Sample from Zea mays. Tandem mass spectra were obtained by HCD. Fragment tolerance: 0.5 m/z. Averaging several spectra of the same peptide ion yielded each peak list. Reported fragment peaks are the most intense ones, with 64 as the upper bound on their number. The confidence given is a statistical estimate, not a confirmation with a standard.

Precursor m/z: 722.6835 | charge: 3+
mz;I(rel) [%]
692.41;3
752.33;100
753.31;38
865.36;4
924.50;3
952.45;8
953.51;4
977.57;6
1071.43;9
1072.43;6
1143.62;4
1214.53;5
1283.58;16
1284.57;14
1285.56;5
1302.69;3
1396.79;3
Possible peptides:
- LVFEADHISMASIPGMYER - high
Formula: C96H148N24O29S2 | Monoisotopic mass: 2165.0285 Da
Peak labels:
y6	752.33
y6 13C	753.31
y7	865.36
y8	952.45
y8 13C	953.51
y17++	977.57
b10	1143.62
b11	1214.53
b12-H2O	1283.58
b12-H2O 13C	1284.57
b13-H2O	1396.79